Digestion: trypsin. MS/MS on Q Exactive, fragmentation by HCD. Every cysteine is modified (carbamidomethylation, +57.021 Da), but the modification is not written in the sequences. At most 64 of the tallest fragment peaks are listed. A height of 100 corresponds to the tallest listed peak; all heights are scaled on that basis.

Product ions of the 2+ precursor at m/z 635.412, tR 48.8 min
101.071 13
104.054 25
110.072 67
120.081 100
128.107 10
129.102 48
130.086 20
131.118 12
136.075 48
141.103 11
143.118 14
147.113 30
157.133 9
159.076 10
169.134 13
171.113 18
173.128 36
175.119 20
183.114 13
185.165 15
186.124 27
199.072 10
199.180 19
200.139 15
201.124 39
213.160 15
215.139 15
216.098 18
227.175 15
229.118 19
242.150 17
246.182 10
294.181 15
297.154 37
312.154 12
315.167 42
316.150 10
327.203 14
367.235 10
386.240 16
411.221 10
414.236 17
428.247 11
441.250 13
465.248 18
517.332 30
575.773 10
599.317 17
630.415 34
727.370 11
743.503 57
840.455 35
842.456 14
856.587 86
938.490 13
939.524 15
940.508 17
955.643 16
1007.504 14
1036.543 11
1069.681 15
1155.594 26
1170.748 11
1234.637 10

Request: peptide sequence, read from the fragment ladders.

A precursor at m/z 635.412 with charge 2+ means a neutral mass of 1268.809 Da.

The y ladder begins at 19.018 (water plus a proton) and is read from the C-terminus:
y1 147.113: +128.095 = K
y2 246.182: +99.069 = V
y 517.332: +271.150 = a gap (residues unknown)
y 630.415: +113.083 = L/I
y 743.503: +113.088 = L/I
y 856.587: +113.084 = L/I
y 955.643: +99.056 = V
y 1069.681: +114.038 = N
y 1170.748: +101.067 = T
Delta mass, final y ion to intact peptide (MH+): 99.07 = V

With a proton (1.007) as the starting point, the b ladder from the N-terminus reads:
b2 201.124: +200.117 = a gap that fits L/I + S, or T + V (order open)
b3 315.167: +114.043 = N
b4 414.236: +99.069 = V

These singly charged ions give only part of the sequence: VTNVLLL[271.150 Da]VK. L is written for L/I.

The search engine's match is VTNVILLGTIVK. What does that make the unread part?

271.150 = GTI (calculated 271.153)
Calculated mass 1268.807 Da; observed 1268.809 Da.

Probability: 0.99
Ion assignments: y8 = 856.587, y7 = 743.503, y1-H2O = 129.102, b3 = 315.167, b2 = 201.124, b3-H2O = 297.154, a2 = 173.128, y6 = 630.415, y1 = 147.113, y5 = 517.332, y1-NH3 = 130.086, b4 = 414.236, a4 = 386.240, y9 = 955.643, y10 = 1069.681, internal-NVI = 327.203, b2-H2O = 183.114, y11 = 1170.748, y2 = 246.182